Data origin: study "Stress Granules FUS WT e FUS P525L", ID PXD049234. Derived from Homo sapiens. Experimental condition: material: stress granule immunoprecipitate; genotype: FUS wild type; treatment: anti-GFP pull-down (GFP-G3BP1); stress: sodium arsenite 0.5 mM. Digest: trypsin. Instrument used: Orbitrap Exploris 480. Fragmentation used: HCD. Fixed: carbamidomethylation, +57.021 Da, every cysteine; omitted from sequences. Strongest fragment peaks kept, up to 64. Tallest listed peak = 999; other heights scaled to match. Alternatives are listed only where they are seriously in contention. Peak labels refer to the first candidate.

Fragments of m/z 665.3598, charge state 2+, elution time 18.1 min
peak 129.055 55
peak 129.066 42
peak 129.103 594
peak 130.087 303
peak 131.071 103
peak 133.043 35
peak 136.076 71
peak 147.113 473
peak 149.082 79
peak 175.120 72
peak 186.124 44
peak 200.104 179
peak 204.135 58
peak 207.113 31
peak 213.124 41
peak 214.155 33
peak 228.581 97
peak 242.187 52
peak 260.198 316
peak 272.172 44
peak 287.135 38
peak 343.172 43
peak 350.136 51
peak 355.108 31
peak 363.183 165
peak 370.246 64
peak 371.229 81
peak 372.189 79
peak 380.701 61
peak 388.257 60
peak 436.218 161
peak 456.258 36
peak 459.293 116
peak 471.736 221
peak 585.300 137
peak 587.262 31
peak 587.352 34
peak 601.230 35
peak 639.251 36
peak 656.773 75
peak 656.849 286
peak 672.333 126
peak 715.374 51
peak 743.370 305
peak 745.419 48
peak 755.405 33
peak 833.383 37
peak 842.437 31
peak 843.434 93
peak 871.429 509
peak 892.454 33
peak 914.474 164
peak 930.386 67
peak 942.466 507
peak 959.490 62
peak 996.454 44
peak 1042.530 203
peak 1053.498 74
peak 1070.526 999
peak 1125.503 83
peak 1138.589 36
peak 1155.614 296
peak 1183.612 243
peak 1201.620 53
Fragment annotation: 129.103: y1-H2O | 130.087: y1-NH3 | 147.113: y1 | 200.104: internal AQ | 242.187: y2-H2O | 260.198: y2 | 287.135: internal SAQ | 343.172: b3 | 363.183: b7-H2O²⁺ | 370.246: y3-H2O | 371.229: y3-NH3 | 372.189: b7²⁺ | 388.257: y3 | 436.218: b8²⁺ | 456.258: b4 | 459.293: y4 | 471.736: b9²⁺ | 585.300: b5 | 587.352: y5 | 656.849: precursor-NH3²⁺ | 672.333: b6 | 715.374: a7 | 743.370: b7 | 745.419: y7 | 843.434: a8 | 871.429: b8 | 914.474: a9 | 942.466: b9 | 1042.530: a10 | 1053.498: b10-NH3 | 1070.526: b10 | 1155.614: a11 | 1183.612: b11
Likeliest peptide: RGELESAQAQIK
P(correct): 0.99
Lower-ranked matches: none in contention
Mods: none | Molecular formula: C55H96N18O20 | Monoisotopic mass: 1328.7048 Da | Mass error: +0.2 ppm | Intensity explained: 81% | Bond coverage: 9 of 11 | Source protein: Centrosomal protein of 135 kDa (CEP135, Q66GS9) | Organism: Homo sapiens